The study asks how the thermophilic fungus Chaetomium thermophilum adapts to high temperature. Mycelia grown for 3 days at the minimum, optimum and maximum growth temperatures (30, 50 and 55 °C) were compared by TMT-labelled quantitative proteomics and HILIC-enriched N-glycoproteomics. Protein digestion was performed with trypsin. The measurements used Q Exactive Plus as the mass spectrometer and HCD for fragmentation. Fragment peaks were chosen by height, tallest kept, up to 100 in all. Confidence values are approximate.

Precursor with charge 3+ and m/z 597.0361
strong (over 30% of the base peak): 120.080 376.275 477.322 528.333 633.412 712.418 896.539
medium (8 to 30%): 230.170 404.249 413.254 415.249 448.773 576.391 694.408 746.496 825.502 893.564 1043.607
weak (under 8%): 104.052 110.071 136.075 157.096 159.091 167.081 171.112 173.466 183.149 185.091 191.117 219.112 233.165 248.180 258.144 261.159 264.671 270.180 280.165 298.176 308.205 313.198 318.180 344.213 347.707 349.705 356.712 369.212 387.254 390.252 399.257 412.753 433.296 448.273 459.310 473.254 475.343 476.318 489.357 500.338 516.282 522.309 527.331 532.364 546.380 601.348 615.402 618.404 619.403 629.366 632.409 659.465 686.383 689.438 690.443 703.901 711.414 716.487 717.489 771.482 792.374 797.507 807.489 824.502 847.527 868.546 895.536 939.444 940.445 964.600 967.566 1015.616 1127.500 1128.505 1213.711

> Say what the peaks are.
y1 at 376.275 | y2 at 477.322 | y3 at 576.391 | y4 at 633.412 | y5 at 746.496 | y6 at 893.564 | y7 at 964.600 | b1 at 344.213 | b2 at 415.249 | b3 at 528.333 | b5 at 712.418 | b6 at 825.502 | b7 at 896.539 | b8 at 1043.607 | b10 at 1213.711 | y2-H2O at 459.310 | y4-H2O at 615.402 | y4-H2O++ at 308.205 | b5-H2O at 694.408 | b6-H2O at 807.489 | a2 at 387.254 | a3 at 500.338 | a6 at 797.507 | a7 at 868.546 | a8 at 1015.616 | internal GV at 157.096 | internal PS-H2O at 167.081 | internal LG at 171.112 | internal PS at 185.091 | internal AF-CO at 191.117 | internal AF at 219.112 | internal FL-CO at 233.165 | internal GVT at 258.144 | internal FL at 261.159 | internal LGV at 270.180 | internal IPS-H2O at 280.165 | internal IPS at 298.176 | internal FLG at 318.180 | internal AIPS at 369.212 | internal PSLAF at 516.282 | internal PSLAFL at 629.366 | imm F at 120.080 | tag ion at 230.170

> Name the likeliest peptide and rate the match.
(tmt)-NAIPSLAFLGVTK(tmt)
Assignment confidence: very strong